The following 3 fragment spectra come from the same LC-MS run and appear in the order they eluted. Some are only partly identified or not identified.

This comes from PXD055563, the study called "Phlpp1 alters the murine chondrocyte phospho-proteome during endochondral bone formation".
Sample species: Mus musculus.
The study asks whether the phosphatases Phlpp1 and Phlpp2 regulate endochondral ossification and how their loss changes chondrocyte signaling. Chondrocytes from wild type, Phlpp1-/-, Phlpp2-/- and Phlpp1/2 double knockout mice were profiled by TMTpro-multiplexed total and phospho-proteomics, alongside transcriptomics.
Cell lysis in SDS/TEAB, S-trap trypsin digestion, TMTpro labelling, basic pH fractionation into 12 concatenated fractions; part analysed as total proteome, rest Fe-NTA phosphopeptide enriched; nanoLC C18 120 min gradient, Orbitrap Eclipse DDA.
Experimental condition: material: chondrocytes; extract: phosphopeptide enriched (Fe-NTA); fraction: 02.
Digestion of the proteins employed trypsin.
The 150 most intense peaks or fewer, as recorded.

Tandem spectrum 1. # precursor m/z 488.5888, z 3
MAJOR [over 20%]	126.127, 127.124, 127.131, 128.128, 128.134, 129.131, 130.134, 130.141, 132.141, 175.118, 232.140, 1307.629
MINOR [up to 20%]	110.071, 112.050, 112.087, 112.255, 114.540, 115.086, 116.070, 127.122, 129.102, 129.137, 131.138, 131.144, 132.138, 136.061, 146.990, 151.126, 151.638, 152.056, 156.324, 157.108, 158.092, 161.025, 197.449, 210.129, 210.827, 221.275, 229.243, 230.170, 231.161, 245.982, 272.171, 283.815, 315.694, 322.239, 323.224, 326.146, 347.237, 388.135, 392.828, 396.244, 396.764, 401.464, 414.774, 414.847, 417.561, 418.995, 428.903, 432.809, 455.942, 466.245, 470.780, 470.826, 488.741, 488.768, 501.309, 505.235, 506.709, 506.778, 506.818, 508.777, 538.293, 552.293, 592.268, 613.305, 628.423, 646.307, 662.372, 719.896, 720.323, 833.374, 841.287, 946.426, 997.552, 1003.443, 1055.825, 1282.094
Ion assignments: none
ID: unknown

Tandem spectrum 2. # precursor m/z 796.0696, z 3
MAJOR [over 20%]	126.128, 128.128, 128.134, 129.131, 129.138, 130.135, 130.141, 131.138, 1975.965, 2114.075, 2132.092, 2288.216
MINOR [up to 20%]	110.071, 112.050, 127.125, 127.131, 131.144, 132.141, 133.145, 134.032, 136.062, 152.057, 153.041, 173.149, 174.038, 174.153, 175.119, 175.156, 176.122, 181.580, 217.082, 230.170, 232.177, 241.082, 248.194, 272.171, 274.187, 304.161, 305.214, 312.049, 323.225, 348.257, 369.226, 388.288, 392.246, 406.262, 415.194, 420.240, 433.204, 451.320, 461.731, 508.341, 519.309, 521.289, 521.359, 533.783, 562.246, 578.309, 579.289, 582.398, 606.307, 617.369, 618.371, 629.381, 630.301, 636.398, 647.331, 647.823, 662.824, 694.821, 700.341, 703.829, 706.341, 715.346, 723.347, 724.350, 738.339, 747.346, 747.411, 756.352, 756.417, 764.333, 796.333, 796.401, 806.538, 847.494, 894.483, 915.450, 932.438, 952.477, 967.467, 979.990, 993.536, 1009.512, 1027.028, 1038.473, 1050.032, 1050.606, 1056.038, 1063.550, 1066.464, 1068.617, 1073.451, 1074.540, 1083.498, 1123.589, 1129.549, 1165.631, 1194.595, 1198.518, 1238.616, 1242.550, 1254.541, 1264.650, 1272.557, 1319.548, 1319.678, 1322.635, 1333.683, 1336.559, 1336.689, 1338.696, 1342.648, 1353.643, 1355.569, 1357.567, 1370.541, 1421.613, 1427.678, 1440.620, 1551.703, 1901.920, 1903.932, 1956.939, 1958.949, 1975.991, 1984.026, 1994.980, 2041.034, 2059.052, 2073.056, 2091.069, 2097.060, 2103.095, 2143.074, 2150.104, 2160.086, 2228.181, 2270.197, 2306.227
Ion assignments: 175.119 is y1 | 304.161 is y2 | 433.204 is y3 | 562.246 is y4 | 1123.589 is y6 | 1238.616 is y7 | 1353.643 is y8 | 415.194 is y3-18 | 1551.703 is y10-98 | 806.538 is b2-98 | 1050.606 is b4-98 | 1165.631 is b5-98 | 305.214 is tag ion | 126.128 is reporter | 127.125 is reporter | 127.131 is reporter | 128.128 is reporter | 128.134 is reporter | 129.131 is reporter | 129.138 is reporter | 130.135 is reporter | 130.141 is reporter | 131.138 is reporter | 131.144 is reporter | 132.141 is reporter | 133.145 is reporter | 176.122 is y1 13C
ID: (tmtpro)-K(tmtpro)S(ph)EDDK(tmtpro)EEEER, 0.90
Cleavages seen: 7 of 10
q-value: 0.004
Order not fixed by the main ion series: K1-E3, K6-E7

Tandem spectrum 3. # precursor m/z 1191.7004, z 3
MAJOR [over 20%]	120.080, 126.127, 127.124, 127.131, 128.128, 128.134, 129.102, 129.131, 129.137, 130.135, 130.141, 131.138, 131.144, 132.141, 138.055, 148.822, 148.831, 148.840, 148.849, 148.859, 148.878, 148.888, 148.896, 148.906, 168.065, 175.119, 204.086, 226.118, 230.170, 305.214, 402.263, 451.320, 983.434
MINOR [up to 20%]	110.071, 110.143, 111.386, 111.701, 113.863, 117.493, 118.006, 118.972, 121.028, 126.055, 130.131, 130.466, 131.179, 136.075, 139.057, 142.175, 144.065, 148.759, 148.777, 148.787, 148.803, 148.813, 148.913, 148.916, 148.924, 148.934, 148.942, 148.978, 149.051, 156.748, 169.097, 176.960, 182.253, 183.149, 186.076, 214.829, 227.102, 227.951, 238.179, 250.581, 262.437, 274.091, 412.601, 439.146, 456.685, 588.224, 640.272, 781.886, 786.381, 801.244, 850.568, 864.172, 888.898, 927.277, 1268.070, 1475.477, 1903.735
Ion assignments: none
ID: no reliable match